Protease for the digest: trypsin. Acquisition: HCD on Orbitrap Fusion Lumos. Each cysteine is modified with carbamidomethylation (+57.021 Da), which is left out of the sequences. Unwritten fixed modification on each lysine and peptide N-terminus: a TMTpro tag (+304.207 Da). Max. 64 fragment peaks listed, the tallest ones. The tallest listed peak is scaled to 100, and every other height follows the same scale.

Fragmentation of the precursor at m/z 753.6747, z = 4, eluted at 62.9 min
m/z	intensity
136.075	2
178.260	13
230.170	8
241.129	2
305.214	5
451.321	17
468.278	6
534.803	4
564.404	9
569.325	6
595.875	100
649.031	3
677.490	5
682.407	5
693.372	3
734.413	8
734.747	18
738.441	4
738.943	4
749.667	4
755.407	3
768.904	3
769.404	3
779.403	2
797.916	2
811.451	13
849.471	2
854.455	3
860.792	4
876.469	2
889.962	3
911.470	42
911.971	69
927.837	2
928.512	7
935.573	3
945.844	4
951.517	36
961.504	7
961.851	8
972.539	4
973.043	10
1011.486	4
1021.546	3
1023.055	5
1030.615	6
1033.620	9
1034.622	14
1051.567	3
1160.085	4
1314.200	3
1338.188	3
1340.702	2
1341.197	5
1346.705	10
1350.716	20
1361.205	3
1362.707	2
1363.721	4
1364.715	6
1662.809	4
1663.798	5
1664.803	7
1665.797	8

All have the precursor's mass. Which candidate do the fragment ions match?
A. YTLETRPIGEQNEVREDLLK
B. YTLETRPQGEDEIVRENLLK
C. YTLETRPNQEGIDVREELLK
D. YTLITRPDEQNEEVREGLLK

Candidate C: YTLETRPNQEGIDVREELLK.

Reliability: 99%
Marked peaks: 136.075 immonium Y; 305.214 intact tag; 451.321 y1; 468.278 b1; 534.803 b6²⁺; 564.404 y2; 569.325 b2; 595.875 y7²⁺; 677.490 y3; 682.407 b3; 734.413 y16³⁺; 734.747 y16³⁺ isotope; 738.441 y10²⁺; 738.943 y10²⁺ isotope; 768.904 b10²⁺; 769.404 b10²⁺ isotope; 811.451 b4; 854.455 b19³⁺; 911.470 b13²⁺; 911.971 b13²⁺ isotope; 935.573 y5; 972.539 y14²⁺; 1051.567 b6-NH3